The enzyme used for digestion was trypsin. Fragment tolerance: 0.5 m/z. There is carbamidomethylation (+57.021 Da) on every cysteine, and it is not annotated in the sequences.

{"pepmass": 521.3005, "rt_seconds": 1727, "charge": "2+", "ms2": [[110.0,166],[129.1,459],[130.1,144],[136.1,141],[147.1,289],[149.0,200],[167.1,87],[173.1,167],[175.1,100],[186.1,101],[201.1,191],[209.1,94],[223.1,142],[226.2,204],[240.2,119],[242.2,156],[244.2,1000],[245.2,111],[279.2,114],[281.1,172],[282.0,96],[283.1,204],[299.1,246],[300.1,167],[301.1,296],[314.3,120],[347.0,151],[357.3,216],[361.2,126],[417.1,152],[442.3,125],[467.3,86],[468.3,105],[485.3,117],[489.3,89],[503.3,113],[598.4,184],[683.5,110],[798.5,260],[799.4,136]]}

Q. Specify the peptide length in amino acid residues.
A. Residue count: 9.

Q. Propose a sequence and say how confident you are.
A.
1) AELQKLDPK | 99%

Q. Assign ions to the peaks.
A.
147.1	y(1)
244.2	y(2)
201.1	b(2)
314.3	b(3)
442.3	b(4)
683.5	b(6)
798.5	b(7)
129.1	y(1)-H2O
226.2	y(2)-H2O
173.1	a(2)
799.4	b(7) M+1

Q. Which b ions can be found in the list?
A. b2, b3, b4, b6 and b7.